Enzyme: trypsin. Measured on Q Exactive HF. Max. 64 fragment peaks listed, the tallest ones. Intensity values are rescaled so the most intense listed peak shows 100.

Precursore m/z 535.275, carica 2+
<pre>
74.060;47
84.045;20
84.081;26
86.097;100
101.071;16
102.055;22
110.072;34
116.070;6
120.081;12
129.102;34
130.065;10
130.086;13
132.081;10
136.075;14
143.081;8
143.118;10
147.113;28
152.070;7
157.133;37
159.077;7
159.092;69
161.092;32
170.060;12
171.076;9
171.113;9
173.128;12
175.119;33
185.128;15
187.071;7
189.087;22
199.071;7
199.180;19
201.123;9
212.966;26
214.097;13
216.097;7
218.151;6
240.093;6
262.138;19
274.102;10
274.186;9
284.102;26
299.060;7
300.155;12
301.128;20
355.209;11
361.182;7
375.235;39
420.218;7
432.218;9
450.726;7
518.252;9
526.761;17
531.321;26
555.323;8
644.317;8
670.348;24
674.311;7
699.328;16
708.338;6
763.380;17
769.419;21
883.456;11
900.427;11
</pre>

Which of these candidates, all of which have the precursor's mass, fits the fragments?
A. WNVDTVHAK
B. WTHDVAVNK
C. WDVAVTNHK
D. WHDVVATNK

Choose A, WNVDTVHAK.

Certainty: 99%
Fragment matches: 74.060 (Imm-T); 84.081 (Imm-K-NH3); 110.072 (Imm-H); 129.102 (y1-H2O); 130.086 (y1-NH3); 147.113 (y1); 159.092 (Imm-W); 201.123 (y2-NH3); 218.151 (y2); 284.102 (b2-NH3); 301.128 (b2); 355.209 (y3); 526.761 (p-NH3++); 555.323 (y5); 670.348 (y6); 769.419 (y7); 883.456 (y8)